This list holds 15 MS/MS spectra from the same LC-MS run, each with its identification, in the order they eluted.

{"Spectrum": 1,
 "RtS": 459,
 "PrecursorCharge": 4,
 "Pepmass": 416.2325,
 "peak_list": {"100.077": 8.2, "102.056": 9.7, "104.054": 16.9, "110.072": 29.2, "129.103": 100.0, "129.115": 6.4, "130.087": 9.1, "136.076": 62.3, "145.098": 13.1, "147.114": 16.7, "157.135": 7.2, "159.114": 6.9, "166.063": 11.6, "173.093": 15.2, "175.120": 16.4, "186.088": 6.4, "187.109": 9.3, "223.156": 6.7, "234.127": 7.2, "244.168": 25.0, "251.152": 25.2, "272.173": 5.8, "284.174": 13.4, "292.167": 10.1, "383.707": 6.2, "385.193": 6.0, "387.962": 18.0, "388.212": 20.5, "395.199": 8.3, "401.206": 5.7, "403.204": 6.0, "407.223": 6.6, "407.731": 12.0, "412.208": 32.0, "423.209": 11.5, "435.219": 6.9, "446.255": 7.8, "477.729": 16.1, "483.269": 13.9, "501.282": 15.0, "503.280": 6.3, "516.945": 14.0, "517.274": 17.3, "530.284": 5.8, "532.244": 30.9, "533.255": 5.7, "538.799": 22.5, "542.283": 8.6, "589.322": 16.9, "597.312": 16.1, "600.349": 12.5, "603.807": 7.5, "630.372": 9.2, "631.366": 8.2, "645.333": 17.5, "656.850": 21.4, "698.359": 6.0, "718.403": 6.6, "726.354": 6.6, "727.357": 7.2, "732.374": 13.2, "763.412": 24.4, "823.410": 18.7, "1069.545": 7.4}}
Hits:
#1 LHVSERPEKQDVPK (prob. 90%)
Modified residues: none
Theoretical neutral mass: 1660.8897 Da
Measured neutral mass: 1660.901 Da
Peak labels:
102.056 → imm. E
110.072 → imm. H
129.103 → y1-H2O
129.115 → imm. R
130.087 → y1-NH3
147.114 → y1
223.156 → a2
244.168 → y2
251.152 → b2
387.962 → y13 4+
388.212 → y13 4+ 13C
516.945 → y13 3+
530.284 → b9-NH3 2+
538.799 → b9 2+
656.850 → y11 2+

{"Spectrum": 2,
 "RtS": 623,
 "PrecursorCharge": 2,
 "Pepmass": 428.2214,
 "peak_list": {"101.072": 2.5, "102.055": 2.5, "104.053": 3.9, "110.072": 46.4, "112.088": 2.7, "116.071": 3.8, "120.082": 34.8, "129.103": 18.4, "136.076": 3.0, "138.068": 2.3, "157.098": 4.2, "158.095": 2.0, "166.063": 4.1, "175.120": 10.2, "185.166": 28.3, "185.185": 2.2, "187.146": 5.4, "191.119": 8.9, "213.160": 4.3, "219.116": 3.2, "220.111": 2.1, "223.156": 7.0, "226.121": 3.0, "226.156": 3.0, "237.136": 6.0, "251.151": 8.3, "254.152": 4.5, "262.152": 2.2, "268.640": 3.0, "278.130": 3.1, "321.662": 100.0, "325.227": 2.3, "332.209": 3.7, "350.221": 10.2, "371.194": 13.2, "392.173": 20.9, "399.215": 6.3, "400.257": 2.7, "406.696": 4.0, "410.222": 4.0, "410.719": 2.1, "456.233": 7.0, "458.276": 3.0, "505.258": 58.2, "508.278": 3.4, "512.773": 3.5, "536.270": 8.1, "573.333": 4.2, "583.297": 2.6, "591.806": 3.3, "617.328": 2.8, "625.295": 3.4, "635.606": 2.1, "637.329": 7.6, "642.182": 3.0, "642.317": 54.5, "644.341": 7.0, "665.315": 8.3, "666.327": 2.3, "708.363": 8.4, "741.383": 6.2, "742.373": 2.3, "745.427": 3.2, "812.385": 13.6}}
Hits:
#1 FAETM[Oxidation]IK (prob. 90%)
Modified residues: oxidation on M5
Theoretical neutral mass: 854.4208 Da
Measured neutral mass: 854.428 Da
Peak labels:
102.055 → imm. E
104.053 → imm. M
120.082 → imm. F
129.103 → y1-H2O
191.119 → a2
219.116 → b2
508.278 → y4
637.329 → y5
708.363 → y6

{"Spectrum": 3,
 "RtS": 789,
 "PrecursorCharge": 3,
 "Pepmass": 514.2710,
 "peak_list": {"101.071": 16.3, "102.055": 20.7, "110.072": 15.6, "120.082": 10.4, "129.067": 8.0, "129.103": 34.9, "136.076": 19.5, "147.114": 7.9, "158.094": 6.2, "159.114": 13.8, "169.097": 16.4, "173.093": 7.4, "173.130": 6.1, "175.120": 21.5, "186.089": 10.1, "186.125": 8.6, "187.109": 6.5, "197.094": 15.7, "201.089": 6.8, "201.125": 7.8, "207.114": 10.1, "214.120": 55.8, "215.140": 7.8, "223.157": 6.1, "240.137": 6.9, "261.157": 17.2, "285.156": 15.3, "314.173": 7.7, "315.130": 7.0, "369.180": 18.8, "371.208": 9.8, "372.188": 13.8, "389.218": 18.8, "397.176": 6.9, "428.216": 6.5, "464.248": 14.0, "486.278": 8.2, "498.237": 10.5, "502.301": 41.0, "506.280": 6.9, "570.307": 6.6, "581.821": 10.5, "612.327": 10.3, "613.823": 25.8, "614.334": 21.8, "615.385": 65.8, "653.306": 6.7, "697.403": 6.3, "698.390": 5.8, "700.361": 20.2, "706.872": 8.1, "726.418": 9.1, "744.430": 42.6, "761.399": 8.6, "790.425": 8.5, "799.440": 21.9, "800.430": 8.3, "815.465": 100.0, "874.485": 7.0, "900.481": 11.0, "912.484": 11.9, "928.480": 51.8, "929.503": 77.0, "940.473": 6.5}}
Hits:
#1 GASVSAGHLM[Oxidation]PTQLR (prob. 90%)
Modified residues: oxidation on M10
Theoretical neutral mass: 1539.7828 Da
Measured neutral mass: 1539.791 Da
Peak labels:
101.071 → a2
110.072 → imm. H
129.067 → b2
158.094 → y1-NH3
175.120 → y1
506.280 → y8 2+
570.307 → y10 2+
581.821 → y11-CH4SO 2+
613.823 → y11 2+
697.403 → y6-CH4SO
706.872 → y13 2+
761.399 → y6
874.485 → y7
Apparently also in the isolation window: VNAELLQNK [z=2] - y1 147.114, b2 214.120, y2 261.157, b3 285.156, y3 389.218, y4 502.301, y5 615.385, y6 744.430, y7 815.465

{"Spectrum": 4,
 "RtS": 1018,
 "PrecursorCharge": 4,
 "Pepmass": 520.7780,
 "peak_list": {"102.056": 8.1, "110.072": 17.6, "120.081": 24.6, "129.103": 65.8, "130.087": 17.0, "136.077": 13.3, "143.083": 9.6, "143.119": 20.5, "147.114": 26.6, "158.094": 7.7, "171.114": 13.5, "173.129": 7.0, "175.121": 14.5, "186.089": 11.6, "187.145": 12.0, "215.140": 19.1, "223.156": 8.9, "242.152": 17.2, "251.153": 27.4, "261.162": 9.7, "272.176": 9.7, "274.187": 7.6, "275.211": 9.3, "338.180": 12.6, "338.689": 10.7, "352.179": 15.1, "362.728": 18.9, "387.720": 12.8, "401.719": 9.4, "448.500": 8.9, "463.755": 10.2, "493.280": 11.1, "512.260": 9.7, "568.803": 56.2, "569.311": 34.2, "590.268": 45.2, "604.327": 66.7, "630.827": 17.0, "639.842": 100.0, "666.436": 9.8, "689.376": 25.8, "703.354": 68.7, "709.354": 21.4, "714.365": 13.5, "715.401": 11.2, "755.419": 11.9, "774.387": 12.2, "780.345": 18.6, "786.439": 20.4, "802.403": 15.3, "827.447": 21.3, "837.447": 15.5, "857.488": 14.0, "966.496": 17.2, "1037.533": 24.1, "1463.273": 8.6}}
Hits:
#1 M[Oxidation]NKAELVAAVAEKTDMSKK (prob. 99%)
Modified residues: oxidation on M1
Theoretical neutral mass: 2079.0704 Da
Measured neutral mass: 2079.083 Da
Peak labels:
102.056 → imm. E
129.103 → y1-H2O
130.087 → y1-NH3
143.083 → int AA
143.119 → int VA-CO
147.114 → y1
171.114 → int VA
242.152 → int VAA
275.211 → y2
352.179 → b6 2+
493.280 → y4
568.803 → y10 2+
590.268 → b5
604.327 → y11 2+
630.827 → y12-H2O 2+
639.842 → y12 2+
689.376 → y13 2+
703.354 → b6
709.354 → y6
802.403 → b7
837.447 → y7
966.496 → y8
1037.533 → y9

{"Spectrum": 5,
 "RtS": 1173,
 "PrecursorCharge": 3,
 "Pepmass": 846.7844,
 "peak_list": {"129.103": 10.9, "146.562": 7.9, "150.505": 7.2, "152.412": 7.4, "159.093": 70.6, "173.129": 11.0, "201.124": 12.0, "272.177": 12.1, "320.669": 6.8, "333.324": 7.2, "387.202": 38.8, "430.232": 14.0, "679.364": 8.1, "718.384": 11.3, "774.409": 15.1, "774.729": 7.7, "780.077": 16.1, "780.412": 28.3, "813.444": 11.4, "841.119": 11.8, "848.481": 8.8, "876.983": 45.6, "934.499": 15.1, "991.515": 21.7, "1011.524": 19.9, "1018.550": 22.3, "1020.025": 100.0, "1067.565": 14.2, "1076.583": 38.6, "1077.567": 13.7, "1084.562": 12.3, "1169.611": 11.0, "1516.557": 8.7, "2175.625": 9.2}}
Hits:
#1 SLWLGNDGPDVVDKTKGPKTPEGK (prob. 90%)
Modified residues: none
Theoretical neutral mass: 2537.3126 Da
Measured neutral mass: 2537.331 Da
Peak labels:
129.103 → y1-H2O
159.093 → imm. W
173.129 → a2
201.124 → b2
387.202 → b3
430.232 → y4
780.077 → y22 3+
780.412 → y22 3+ 13C
813.444 → y8
841.119 → parent-NH3 3+
848.481 → y16 2+
876.983 → y17 2+
934.499 → y18 2+
991.515 → y19 2+
1011.524 → y20-NH3 2+
1020.025 → y20 2+
1067.565 → y21-H2O 2+
1076.583 → y21 2+
1169.611 → y22 2+

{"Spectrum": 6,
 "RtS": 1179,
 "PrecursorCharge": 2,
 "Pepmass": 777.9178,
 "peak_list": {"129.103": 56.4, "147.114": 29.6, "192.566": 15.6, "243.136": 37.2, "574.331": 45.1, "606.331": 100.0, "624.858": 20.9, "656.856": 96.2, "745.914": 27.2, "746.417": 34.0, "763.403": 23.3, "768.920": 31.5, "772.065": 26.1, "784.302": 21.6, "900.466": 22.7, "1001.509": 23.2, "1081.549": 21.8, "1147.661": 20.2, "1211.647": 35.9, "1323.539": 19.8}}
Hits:
#1 IETPLTHEM[Oxidation]VAGLK (prob. 90%)
Modified residues: oxidation on M9
Theoretical neutral mass: 1553.8123 Da
Measured neutral mass: 1553.821 Da
Peak labels:
129.103 → y1-H2O
147.114 → y1
243.136 → b2
574.331 → y11-CH4SO 2+
606.331 → y11 2+
624.858 → y12-CH4SO 2+
656.856 → y12 2+
745.914 → parent-CH4SO 2+
746.417 → parent-CH4SO 2+ 13C
763.403 → y7
768.920 → parent-H2O 2+
900.466 → y8
1001.509 → y9
1147.661 → y11-CH4SO
1211.647 → y11

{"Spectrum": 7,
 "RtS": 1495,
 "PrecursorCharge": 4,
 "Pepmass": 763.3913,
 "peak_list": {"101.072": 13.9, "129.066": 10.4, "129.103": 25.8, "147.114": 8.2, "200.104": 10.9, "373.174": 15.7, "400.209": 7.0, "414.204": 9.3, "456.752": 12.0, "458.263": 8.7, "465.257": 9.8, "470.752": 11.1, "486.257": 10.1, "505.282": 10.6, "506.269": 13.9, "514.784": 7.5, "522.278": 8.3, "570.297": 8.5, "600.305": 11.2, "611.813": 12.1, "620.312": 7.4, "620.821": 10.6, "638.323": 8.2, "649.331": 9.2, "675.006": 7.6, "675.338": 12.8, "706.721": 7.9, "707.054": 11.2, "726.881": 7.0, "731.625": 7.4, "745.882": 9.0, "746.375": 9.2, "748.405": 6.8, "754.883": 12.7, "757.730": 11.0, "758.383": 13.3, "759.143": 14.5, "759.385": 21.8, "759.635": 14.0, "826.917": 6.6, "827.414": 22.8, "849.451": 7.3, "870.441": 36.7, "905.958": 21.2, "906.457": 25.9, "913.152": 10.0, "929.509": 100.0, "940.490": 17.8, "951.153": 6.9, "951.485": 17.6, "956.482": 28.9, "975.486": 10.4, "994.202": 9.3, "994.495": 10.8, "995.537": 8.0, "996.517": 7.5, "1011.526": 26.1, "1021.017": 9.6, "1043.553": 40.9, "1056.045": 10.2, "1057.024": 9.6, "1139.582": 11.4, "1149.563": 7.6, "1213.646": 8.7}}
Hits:
#1 AGADQERVLAQTASEAKQAEFTKDMNLK (prob. 99%)
Modified residues: none
Theoretical neutral mass: 3049.5139 Da
Measured neutral mass: 3049.536 Da
Peak labels:
101.072 → a2
129.066 → b2
129.103 → y1-H2O
147.114 → y1
200.104 → b3
414.204 → b8 2+
470.752 → b9 2+
505.282 → y4
506.269 → b10 2+
570.297 → b11 2+
611.813 → b12-H2O 2+
620.312 → y5
620.821 → b12 2+
726.881 → y12 2+
748.405 → y6
759.143 → parent-NH3 4+
826.917 → y14 2+
827.414 → b8
849.451 → y7
870.441 → y15 2+
905.958 → y16 2+
906.457 → y16 2+ 13C
940.490 → b9
951.153 → y25 3+
951.485 → y25 3+ 13C
956.482 → y17 2+
994.495 → b10-NH3
996.517 → y8
1011.526 → b10
1056.045 → y19 2+
1139.582 → b11

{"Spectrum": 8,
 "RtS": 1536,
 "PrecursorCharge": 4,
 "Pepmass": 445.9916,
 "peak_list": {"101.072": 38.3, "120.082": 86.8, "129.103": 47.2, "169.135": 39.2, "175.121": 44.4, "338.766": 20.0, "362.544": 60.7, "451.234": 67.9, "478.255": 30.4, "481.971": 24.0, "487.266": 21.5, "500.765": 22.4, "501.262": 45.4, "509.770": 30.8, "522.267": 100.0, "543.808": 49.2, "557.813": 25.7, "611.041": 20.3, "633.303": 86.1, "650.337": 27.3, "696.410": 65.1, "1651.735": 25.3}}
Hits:
#1 QLRDEKTFIQAFER (prob. 90%)
Modified residues: none
Theoretical neutral mass: 1779.9268 Da
Measured neutral mass: 1779.937 Da
Peak labels:
101.072 → a1
120.082 → imm. F
175.121 → y1
451.234 → y3
500.765 → b8-H2O 2+
501.262 → b8-NH3 2+
509.770 → b8 2+
522.267 → y4
557.813 → b9-NH3 2+
633.303 → y5-NH3
650.337 → y5

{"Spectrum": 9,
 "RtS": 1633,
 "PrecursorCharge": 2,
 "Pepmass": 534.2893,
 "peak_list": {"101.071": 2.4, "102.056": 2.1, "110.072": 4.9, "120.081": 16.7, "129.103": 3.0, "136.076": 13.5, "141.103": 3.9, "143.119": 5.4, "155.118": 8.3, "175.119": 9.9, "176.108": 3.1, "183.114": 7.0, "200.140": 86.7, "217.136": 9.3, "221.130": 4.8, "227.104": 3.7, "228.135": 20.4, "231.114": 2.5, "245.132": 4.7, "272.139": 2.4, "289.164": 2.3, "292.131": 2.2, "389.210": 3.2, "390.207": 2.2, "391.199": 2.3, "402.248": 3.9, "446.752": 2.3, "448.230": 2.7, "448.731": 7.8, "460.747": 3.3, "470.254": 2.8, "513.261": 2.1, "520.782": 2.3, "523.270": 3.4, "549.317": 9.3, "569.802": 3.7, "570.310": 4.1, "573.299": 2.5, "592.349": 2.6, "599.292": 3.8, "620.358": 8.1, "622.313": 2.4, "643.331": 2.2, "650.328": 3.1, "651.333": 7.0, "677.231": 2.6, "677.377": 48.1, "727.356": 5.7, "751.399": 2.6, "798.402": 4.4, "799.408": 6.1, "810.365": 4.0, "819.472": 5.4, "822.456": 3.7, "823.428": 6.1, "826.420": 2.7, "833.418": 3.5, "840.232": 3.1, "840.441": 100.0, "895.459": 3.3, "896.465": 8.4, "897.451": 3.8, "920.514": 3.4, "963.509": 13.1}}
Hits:
#1 NIYGAFLNR (prob. 99%)
Modified residues: none
Theoretical neutral mass: 1066.5560 Da
Measured neutral mass: 1066.564 Da
Peak labels:
120.081 → imm. F
136.076 → imm. Y
175.119 → y1
200.140 → a2
228.135 → b2
272.139 → y2-NH3
289.164 → y2
292.131 → int YGA
391.199 → b3
402.248 → y3
549.317 → y4
620.358 → y5
677.377 → y6
840.441 → y7

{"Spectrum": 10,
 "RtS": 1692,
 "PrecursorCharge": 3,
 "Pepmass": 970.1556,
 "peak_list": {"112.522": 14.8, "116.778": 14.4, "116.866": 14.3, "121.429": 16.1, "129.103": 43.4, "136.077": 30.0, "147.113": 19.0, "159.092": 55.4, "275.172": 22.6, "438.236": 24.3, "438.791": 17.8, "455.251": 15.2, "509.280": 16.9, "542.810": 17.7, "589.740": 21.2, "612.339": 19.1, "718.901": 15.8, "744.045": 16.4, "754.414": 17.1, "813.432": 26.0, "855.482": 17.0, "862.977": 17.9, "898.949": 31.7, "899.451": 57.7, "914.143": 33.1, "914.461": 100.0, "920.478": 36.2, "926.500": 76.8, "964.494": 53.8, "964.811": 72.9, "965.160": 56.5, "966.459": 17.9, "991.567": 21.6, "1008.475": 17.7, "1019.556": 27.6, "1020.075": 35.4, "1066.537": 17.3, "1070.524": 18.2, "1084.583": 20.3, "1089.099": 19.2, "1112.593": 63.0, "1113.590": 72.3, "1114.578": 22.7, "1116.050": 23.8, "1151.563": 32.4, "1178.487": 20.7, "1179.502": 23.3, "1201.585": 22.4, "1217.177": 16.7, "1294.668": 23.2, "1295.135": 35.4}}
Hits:
#1 QRQEVLTAWPTGKEVDFDEAVAYQK (prob. 90%)
Modified residues: none
Theoretical neutral mass: 2907.4403 Da
Measured neutral mass: 2907.445 Da
Peak labels:
129.103 → y1-H2O
136.077 → imm. Y
147.113 → y1
159.092 → imm. W
275.172 → y2
438.236 → y3
455.251 → b8-NH3 2+
509.280 → y4
612.339 → int PTGKEV
754.414 → b6
855.482 → b7
898.949 → y16 2+
899.451 → y16 2+ 13C
926.500 → b8
964.494 → parent-NH3 3+
1070.524 → y9
1112.593 → b9
1113.590 → b9 13C

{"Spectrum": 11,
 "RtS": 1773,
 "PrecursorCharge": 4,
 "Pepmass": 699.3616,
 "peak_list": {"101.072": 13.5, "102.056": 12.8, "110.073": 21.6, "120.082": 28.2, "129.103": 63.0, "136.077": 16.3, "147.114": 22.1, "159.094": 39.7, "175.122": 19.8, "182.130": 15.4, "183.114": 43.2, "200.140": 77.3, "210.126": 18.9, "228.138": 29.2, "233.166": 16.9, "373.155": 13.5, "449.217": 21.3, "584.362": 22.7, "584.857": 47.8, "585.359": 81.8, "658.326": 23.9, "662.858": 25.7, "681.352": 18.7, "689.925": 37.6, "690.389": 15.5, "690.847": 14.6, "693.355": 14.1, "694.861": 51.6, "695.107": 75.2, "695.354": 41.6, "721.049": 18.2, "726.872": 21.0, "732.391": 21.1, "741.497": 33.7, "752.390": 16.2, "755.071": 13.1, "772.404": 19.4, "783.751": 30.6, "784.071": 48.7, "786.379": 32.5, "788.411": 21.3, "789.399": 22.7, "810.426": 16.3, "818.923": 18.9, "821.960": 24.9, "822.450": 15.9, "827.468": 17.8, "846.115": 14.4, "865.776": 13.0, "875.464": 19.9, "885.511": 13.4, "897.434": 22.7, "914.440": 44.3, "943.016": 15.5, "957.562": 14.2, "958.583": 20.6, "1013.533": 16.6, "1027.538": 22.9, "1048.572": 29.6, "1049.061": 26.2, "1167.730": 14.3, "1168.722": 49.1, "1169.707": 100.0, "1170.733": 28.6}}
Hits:
#1 QVADWVASEIKQDPSLLQQDAHTSK (prob. 90%)
Modified residues: none
Theoretical neutral mass: 2793.3933 Da
Measured neutral mass: 2793.417 Da
Peak labels:
101.072 → a1
102.056 → imm. E
110.073 → imm. H
129.103 → y1-H2O
147.114 → y1
159.094 → y3-H2O 2+
200.140 → a2
210.126 → b2-H2O
228.138 → b2
373.155 → int ADW
449.217 → y8-NH3 2+
658.326 → y6
662.858 → y12 2+
681.352 → b6-H2O
694.861 → parent-H2O 4+
695.107 → parent-NH3 4+
695.354 → parent-NH3 4+ 13C
726.872 → b13-H2O 2+
732.391 → y20 3+
752.390 → b7-H2O
786.379 → y7
818.923 → b15-H2O 2+
875.464 → b16-H2O 2+
897.434 → y8-NH3
914.440 → y8
1027.538 → y9

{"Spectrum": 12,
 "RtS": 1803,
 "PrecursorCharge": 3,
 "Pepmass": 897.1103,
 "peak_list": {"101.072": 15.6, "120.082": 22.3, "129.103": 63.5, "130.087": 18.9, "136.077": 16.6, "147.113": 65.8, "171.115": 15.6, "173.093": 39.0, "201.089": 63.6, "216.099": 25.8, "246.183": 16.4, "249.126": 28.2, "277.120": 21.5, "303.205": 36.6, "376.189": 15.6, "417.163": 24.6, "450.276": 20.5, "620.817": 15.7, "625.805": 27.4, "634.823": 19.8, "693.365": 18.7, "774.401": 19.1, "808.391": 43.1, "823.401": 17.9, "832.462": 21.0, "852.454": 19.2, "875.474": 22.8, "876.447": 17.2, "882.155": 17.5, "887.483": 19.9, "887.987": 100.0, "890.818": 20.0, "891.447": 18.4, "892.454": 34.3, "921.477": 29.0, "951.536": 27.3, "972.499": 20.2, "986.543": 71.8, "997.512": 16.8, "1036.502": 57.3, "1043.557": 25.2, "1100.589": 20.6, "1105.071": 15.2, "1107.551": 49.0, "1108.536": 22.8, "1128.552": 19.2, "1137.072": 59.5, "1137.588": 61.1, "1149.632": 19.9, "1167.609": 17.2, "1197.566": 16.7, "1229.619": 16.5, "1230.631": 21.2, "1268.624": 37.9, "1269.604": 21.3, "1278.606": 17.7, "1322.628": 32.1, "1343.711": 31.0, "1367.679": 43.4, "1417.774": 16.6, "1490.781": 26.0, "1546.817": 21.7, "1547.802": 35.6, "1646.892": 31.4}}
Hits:
#1 AETDPALDRDIAVSQADIDNLM[Oxidation]ATK (prob. 90%)
Modified residues: oxidation on M22
Theoretical neutral mass: 2688.2912 Da
Measured neutral mass: 2688.309 Da
Peak labels:
101.072 → imm. Q
129.103 → y1-H2O
130.087 → y1-NH3
147.113 → y1
173.093 → a2
201.089 → b2
417.163 → b4
625.805 → b12-H2O 2+
693.365 → y6
808.391 → y7
891.447 → parent-NH3 3+
921.477 → y8
972.499 → y9-CH4SO
1036.502 → y9
1107.551 → y10
1128.552 → y21-NH3 2+
1137.072 → y21 2+
1197.566 → b11
1268.624 → b12
1322.628 → y12
1367.679 → b13
Apparently also in the isolation window: EFVATAVRPEEIFGVK [z=2] - y2 246.183, b2 277.120, y3 303.205, b3 376.189, y4 450.276, b11 1229.619

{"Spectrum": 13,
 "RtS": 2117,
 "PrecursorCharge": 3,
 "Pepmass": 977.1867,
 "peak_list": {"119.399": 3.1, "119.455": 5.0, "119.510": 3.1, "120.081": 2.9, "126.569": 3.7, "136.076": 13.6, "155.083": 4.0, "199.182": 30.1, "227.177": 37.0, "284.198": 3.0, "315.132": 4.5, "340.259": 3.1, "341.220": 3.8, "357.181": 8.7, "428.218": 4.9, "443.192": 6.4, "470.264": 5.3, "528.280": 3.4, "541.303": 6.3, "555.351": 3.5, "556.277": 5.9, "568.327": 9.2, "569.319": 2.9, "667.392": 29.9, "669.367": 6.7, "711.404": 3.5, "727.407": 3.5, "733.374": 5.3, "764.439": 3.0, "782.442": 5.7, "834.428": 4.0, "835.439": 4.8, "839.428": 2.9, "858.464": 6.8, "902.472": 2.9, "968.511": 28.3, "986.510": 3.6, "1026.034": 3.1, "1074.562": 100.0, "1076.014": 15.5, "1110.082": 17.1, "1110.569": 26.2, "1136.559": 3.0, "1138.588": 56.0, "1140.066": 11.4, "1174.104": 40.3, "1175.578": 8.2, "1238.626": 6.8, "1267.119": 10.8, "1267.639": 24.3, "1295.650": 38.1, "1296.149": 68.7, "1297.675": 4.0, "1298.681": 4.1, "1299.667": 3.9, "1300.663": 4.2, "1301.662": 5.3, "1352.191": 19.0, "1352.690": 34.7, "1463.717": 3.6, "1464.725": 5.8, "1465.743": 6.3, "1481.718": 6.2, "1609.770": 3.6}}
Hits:
#1 LLLGGEAGAPDGYYVRPTIFGDVPPQAR (prob. 99%)
Modified residues: none
Theoretical neutral mass: 2928.5134 Da
Measured neutral mass: 2928.538 Da
Peak labels:
120.081 → imm. F
136.076 → imm. Y
199.182 → a2
227.177 → b2
284.198 → int LLG
315.132 → int GGEA
340.259 → b3
341.220 → int LLGG
357.181 → int LGGE
541.303 → y10-H2O 2+
568.327 → y5
667.392 → y6
711.404 → b8
727.407 → y13 2+
764.439 → b9-H2O
782.442 → b9
839.428 → y8
858.464 → y15 2+
968.511 → y17 2+
986.510 → y9
1026.034 → y18 2+
1074.562 → b21 2+
1110.082 → y20 2+
1138.588 → y21 2+
1174.104 → y22 2+
1238.626 → y23 2+
1267.119 → y24 2+
1295.650 → y25 2+
1296.149 → y25 2+ 13C
1297.675 → y12
1298.681 → y12 13C
1352.191 → y26 2+
1352.690 → y26 2+ 13C

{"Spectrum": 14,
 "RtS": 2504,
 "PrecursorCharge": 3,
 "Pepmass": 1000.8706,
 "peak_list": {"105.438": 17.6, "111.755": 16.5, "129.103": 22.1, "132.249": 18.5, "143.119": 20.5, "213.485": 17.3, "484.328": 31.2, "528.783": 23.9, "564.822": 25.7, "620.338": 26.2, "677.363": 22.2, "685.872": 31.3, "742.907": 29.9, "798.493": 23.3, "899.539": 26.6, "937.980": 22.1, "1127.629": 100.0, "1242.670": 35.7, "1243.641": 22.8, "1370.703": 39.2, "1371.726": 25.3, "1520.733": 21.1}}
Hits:
#1 ELEKIRGNDIAMIFQDPMTSLNPVLR (prob. 90%)
Modified residues: none
Theoretical neutral mass: 2999.5572 Da
Measured neutral mass: 2999.590 Da
Peak labels:
484.328 → y4
620.338 → b11 2+
677.363 → b12-NH3 2+
685.872 → b12 2+
798.493 → y7
899.539 → y8
1127.629 → y10
1242.670 → y11
1370.703 → b12

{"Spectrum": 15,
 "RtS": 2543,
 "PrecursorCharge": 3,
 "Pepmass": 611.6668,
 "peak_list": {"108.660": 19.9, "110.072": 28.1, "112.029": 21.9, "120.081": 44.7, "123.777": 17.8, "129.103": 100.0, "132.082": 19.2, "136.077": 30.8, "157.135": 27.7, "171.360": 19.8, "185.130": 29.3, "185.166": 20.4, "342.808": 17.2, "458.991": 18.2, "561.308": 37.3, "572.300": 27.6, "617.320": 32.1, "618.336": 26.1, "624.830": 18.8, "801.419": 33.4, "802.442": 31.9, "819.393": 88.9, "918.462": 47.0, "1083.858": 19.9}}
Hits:
#1 IAAAYAIAGLVSDAELER (prob. 90%)
Modified residues: none
Theoretical neutral mass: 1831.9680 Da
Measured neutral mass: 1831.979 Da
Peak labels:
136.077 → imm. Y
157.135 → a2
185.130 → b2
561.308 → b6
802.442 → b9
819.393 → y7
918.462 → y8

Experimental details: Taxonomy: Acididesulfobacillus acetoxydans. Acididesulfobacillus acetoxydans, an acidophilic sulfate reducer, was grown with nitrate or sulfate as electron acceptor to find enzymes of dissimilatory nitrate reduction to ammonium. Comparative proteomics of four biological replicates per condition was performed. Sample details: strain: DSM 29876; material: cells; medium: anoxic basal medium with glycerol and yeast extract; time: mid-exponential phase; treatment: nitrate as electron acceptor (20 mM nitrate). Enzyme: trypsin. Mass spectrometer Orbitrap Exploris 480, fragmentation HCD.